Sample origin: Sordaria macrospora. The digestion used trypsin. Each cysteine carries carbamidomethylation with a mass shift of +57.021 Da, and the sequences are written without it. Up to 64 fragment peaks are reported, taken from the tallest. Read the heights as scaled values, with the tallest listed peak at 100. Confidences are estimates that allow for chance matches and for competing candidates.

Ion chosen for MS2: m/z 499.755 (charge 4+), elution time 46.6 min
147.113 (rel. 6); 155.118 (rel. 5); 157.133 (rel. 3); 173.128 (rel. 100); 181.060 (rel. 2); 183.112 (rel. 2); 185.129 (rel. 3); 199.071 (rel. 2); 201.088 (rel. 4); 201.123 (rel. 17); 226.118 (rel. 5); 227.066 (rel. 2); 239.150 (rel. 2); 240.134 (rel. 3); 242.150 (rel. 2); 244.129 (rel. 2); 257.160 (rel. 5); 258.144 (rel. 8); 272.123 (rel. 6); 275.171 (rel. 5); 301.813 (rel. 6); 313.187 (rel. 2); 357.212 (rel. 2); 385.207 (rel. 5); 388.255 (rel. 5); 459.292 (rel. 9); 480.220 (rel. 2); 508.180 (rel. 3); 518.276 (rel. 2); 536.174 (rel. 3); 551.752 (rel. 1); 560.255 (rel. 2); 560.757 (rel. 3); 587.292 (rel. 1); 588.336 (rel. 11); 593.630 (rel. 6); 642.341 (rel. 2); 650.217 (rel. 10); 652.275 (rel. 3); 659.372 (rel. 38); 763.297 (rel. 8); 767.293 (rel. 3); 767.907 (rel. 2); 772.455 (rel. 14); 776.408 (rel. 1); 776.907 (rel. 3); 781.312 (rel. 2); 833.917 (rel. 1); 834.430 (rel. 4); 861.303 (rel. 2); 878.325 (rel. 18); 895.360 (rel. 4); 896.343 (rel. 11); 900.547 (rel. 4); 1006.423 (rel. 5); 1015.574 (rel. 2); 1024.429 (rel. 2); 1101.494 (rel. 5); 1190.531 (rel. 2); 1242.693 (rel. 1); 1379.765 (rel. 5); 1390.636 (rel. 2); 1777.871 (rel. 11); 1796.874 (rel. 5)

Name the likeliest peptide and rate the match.
TVEDGDHNLDKIAEALQK (99%)

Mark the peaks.
147.113	y1
157.133	internal-IA-CO
173.128	a2
183.112	b2-H2O
185.129	internal-IA
201.088	internal-AE
201.123	b2
242.150	internal-LQ
244.129	internal-DK
257.160	y2-H2O
258.144	y2-NH3
272.123	internal-AEA
275.171	y2
313.187	internal-ALQ
357.212	internal-LDK
385.207	internal-IAEA
388.255	y3
459.292	y4
480.220	internal-DHNL
588.336	y5
642.341	y6-NH3
659.372	y6
772.455	y7
776.408	y14++
833.917	y15++
900.547	y8
1015.574	y9
1242.693	y11
1379.765	y12
1777.871	y16-H2O

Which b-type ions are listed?
b2.

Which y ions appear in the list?
y1, y2, y3, y4, y5, y6, y7, y8, y9, y11, y12, y14 and y15.

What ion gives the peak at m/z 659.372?
What appears at m/z 659.372 is y6, namely the last 6 residues (AEALQK), charge 1+.